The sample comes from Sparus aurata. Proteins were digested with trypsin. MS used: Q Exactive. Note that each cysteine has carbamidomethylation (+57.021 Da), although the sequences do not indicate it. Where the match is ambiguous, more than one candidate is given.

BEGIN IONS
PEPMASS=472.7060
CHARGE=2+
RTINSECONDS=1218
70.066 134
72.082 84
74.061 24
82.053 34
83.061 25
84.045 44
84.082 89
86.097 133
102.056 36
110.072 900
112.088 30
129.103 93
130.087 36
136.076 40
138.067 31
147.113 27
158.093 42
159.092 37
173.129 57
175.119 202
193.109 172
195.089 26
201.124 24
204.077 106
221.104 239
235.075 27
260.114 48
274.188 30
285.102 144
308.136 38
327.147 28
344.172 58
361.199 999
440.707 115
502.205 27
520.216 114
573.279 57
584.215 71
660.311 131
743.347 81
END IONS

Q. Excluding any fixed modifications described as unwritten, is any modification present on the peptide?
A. Reportable modification: yes; oxidation on M2.

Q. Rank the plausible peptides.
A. HM[Oxidation]SPDWR, probability 99%

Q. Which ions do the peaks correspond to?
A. 175.119 y1 | 361.199 y2 | 573.279 y4 | 660.311 y5 | 285.102 b2 | 584.215 b5 | 158.093 y1-17 | 344.172 y2-17 | 743.347 y6-64 | 221.104 b2-64 | 308.136 b3-64 | 520.216 b5-64 | 440.707 precursor-64^2+ | 235.075 int. M[Oxidation]S | 70.066 imm P | 110.072 imm H | 112.088 imm R-17 | 159.092 imm W

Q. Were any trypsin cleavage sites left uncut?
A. None.